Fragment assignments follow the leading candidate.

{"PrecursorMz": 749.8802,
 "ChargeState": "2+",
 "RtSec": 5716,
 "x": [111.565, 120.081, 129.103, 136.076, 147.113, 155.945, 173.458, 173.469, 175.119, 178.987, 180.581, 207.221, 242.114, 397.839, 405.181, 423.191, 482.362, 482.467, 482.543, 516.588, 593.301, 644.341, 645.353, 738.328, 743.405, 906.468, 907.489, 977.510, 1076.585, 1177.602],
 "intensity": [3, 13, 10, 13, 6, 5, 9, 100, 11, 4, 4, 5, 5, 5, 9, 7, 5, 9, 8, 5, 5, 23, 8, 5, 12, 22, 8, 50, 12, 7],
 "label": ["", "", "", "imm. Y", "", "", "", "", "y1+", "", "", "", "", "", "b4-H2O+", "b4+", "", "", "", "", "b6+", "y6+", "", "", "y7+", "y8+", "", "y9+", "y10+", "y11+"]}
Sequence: GTYTVAYVPDVTGR [confident]
Molecular formula: C67H103N17O22; Calculated monoisotopic mass: 1497.7464 Da; Error: -0.3 ppm; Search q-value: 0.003; Source protein: Filamin-A (FLNA, P21333); Specificity: one end was not made by the enzyme; Residues whose order the peaks leave open: G1-Y3, P9-G13

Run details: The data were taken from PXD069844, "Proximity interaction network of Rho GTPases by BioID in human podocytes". In terms of species, the sample is from Homo sapiens. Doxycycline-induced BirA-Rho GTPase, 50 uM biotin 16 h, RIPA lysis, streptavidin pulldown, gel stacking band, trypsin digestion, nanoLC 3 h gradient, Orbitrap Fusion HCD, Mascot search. Conditions of this sample: material: immortalized podocytes, streptavidin pulldown; treatment: BioID bait Cdc42; genotype: wild type. Protease used: trypsin. Spectra from Orbitrap Fusion.